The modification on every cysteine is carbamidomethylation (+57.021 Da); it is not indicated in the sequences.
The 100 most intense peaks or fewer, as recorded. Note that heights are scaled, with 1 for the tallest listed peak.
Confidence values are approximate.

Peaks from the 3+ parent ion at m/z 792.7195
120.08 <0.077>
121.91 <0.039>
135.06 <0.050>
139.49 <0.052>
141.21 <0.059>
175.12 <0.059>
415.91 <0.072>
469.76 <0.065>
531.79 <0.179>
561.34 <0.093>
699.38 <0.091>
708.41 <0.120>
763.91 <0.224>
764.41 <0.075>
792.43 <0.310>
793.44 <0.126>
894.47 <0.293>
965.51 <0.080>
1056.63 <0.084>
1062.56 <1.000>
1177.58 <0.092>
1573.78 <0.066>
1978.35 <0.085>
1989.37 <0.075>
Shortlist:
1. NWGDVETLGNLDPAGEFVVSTR (90%)
Modified residues: none; Chemical formula: C104H158N28O36; Calculated monoisotopic mass: 2375.1394 Da; Precursor error: -1.1 ppm; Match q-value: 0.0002
What each peak is:
  175.12 y1
  561.34 y5
  708.41 y6
  894.47 y8
  965.51 y9
  1062.56 y10
  531.79 y10(2+)
  120.08 imm. F

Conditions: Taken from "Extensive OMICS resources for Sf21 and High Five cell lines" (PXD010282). Organisms in this study: Spodoptera frugiperda and Trichoplusia ni. The enzyme used for digestion was trypsin. Peaks come from MaxQuant's processed lists, in which most multiply charged fragments are given as 1+.